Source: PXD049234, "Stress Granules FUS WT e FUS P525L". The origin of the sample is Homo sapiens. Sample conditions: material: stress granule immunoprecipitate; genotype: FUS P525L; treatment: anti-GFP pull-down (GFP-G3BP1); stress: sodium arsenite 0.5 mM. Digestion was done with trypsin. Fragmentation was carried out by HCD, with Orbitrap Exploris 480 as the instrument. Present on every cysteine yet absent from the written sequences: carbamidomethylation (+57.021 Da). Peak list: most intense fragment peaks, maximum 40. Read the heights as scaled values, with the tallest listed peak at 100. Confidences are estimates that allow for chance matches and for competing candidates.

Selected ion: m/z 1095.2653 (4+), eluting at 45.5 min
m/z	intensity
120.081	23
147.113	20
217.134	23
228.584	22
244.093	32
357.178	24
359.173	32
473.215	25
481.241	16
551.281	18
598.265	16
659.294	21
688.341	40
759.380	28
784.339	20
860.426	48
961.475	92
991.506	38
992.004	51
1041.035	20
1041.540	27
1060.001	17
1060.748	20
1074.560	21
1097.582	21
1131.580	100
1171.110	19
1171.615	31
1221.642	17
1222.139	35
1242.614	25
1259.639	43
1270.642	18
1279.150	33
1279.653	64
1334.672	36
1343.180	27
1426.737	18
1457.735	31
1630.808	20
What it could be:
- AAPFNNWMEGAM(ox)EDLQDTFIVHTIEEIQGLTTAHEQFK (confidence 0.45)
- AAPFNNWM(ox)EGAMEDLQDTFIVHTIEEIQGLTTAHEQFK (confidence 0.45)
From protein: Alpha-actinin-1 (ACTN1, P12814) | Neutral mass: 4377.032 Da
Fragment assignments, taking the likeliest candidate:
120.081 F immonium
147.113 y1
244.093 int(QD)
357.178 int(DLQ)
359.173 int(PFN)
473.215 int(PFNN)
481.241 y8++
551.281 y4
598.265 b6-NH3
659.294 int(PFNNW)
688.341 y5
759.380 y6
784.339 b7-NH3
860.426 y7
961.475 y8
991.506 y17++
992.004 y17++ iso1
1041.035 y18++
1041.540 y18++ iso1
1074.560 y9
1097.582 y19++
1131.580 y10
1171.110 y20++
1171.615 y20++ iso1
1221.642 y21++
1222.139 y21++ iso1
1242.614 y11-NH3
1259.639 y11
1270.642 y22-NH3++
1279.150 y22++
1279.653 y22++ iso1
1334.672 y23-NH3++
1343.180 y23++
1630.808 y14